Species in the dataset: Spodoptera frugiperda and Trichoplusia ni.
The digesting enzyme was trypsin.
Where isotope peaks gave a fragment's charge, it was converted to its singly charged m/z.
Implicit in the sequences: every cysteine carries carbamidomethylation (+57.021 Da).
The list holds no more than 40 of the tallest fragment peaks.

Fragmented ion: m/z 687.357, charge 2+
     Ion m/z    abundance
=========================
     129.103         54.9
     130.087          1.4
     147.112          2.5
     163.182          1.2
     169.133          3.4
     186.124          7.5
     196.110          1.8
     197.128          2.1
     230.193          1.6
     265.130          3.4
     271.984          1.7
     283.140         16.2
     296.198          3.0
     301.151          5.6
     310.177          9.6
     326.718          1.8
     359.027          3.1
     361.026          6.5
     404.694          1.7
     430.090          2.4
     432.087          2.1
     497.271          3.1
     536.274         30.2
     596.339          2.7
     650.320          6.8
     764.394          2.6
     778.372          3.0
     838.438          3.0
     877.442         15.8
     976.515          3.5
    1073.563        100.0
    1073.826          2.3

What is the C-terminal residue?
It is lysine (K).

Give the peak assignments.
147.112: y1 | 310.177: y2 | 536.274: y4 | 650.320: y5 | 778.372: y6 | 877.442: y7 | 976.515: y8 | 1073.563: y9 | 301.151: b3 | 497.271: b5 | 596.339: b6 | 838.438: b8 | 129.103: y1-H2O | 130.087: y1-NH3 | 283.140: b3-H2O | 169.133: int(PV-CO) | 186.124: int(GK) | 197.128: int(PV) | 296.198: int(PVV)

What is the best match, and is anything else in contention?
DGKPVVQNPEYK
Chance of being right: 99%

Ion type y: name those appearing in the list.
y1, y2, y4, y5, y6, y7, y8 and y9.

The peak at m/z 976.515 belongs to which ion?
m/z 976.515 is labelled y8, which refers to the last 8 residues (VVQNPEYK), charge 1+.

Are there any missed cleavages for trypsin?
Zero.